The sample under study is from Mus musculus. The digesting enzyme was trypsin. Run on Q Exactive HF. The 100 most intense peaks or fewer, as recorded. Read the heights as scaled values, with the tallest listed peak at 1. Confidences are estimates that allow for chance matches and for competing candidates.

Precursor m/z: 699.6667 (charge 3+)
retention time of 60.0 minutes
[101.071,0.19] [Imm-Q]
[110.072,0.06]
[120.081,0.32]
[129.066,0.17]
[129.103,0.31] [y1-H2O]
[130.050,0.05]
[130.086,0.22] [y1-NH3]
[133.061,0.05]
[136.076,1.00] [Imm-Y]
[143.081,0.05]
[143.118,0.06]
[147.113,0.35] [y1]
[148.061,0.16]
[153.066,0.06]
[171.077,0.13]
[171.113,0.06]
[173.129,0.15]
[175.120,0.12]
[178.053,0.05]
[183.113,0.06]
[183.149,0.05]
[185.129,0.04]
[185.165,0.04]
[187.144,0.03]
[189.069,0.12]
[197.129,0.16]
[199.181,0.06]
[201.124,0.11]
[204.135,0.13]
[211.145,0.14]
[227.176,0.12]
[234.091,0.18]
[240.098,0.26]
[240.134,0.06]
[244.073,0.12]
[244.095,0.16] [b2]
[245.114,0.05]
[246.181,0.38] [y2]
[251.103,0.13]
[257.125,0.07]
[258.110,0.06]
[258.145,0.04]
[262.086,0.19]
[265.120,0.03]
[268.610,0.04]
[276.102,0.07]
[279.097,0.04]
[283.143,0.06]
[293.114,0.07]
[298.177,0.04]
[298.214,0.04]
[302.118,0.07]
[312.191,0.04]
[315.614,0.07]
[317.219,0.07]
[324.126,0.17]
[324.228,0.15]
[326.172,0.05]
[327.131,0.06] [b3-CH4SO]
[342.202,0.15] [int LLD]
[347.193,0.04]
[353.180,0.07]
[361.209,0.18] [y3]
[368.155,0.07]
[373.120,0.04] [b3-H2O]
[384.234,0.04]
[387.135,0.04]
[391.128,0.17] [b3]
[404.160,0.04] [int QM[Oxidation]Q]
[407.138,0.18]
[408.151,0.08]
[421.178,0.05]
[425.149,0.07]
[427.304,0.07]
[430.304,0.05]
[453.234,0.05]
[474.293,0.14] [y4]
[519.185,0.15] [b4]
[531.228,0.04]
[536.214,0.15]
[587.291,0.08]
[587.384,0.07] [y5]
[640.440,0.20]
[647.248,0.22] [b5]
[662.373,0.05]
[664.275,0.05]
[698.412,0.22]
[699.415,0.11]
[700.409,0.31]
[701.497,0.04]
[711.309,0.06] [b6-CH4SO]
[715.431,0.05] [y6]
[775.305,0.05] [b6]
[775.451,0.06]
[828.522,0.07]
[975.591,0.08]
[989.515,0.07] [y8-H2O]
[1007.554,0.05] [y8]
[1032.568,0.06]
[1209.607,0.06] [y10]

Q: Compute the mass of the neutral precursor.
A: A neutral mass of 2095.978 Da follows from (m/z − 1.00728) × 3.

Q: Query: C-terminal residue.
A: Lysine, symbol K.

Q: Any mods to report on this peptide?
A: Reportable modification: yes; oxidation on M3.

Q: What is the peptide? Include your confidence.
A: DQM[Oxidation]QQQLSDYEQLLDVK 0.99

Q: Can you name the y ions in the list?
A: y1, y2, y3, y4, y5, y6, y8 and y10.